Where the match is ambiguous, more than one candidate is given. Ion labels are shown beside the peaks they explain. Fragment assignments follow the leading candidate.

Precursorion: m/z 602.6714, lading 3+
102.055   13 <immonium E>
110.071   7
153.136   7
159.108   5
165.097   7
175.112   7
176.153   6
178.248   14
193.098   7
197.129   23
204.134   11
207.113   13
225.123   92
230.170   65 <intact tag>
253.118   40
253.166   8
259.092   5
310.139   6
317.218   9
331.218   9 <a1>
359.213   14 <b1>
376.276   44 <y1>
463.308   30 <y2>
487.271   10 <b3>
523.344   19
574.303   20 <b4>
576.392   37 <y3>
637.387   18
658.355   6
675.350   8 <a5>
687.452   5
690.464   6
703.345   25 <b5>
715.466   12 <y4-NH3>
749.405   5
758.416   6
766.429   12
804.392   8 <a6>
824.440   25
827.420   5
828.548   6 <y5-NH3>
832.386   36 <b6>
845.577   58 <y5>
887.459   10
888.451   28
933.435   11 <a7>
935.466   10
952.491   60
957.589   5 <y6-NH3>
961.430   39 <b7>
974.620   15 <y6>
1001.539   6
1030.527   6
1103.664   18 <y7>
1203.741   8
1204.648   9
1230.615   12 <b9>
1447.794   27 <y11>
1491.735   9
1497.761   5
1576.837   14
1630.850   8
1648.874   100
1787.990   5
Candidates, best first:
1) [TMT6plex]-EGASEEEIRLSK[TMT6plex] 99%
Mass error: -0.7 ppm; Share of listed intensity explained: 45%; Protein match: Liver carboxylesterase 1 (CES1, P23141); Location: 483-494; Species: Homo sapiens; Precursor neutral mass: 1804.992 Da; Residues whose order the peaks leave open: G2-A3, I8-R9

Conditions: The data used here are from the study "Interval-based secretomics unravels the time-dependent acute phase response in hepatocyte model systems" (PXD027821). The sample derives from Homo sapiens. Conditions of this sample: material: secretome (cell culture supernatant). Proteolytic enzyme: trypsin. Mass spectrometer used: Q Exactive.